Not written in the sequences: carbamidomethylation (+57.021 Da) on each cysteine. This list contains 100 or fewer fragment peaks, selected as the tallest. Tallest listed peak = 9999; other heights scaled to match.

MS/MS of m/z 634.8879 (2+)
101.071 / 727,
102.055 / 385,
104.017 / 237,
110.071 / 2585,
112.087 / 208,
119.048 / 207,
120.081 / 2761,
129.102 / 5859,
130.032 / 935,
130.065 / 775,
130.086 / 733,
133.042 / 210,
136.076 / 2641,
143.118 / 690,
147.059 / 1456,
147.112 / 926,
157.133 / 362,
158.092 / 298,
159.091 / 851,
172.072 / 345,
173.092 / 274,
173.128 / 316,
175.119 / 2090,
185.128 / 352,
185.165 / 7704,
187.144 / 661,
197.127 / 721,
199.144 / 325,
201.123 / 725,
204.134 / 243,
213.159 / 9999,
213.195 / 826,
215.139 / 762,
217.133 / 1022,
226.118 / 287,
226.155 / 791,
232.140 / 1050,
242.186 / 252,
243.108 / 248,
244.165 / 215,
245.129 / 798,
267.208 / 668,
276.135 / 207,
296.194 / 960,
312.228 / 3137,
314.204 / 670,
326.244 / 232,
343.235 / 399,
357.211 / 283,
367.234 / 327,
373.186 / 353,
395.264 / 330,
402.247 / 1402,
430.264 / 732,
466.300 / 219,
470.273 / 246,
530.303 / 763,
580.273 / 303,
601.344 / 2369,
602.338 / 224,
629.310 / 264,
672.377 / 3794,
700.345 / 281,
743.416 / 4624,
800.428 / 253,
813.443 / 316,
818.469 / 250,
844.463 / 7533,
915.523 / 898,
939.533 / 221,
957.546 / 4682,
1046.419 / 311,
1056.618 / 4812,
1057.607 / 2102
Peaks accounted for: {"y1 +R": 175.12, "y2 +G": 232.14, "y4 +GI": 402.25, "y5 +Q": 530.30, "y6 +A": 601.34, "y7 +A": 672.38, "y8 +A": 743.42, "y9 +T": 844.46, "y10 +L": 957.55, "y11 +V": 1056.62, "b2 +IV": 213.16, "b3 +V": 312.23, "y1-NH3": 158.09, "y10-H2O": 939.53, "y10-H2O++": 470.27, "a2": 185.17, "internal TA": 173.09, "internal LT-CO": 187.14, "internal LT-H2O": 197.13, "internal VV": 199.14, "internal LT": 215.14, "internal VLT-H2O": 296.19, "internal VLT": 314.20, "internal LTAA": 357.21, "Imm-Q": 101.07, "Imm-R-NH3": 112.09}
Plausible peptides:
1. IVVLTAAAQGIGR: 0.99
Elemental formula: C56H101N17O16 | Calculated mass: 1267.7612 Da | Precursor error: +0.0 ppm | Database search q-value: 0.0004 | From protein: Dehydrogenase/reductase SDR family member 6 (DPMN_040929, A0A9D4CWX6)

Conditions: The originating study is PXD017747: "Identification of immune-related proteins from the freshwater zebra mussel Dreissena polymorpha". Sample organism: Dreissena polymorpha. The proteins had been digested by trypsin. Spectrometer: Q Exactive HF.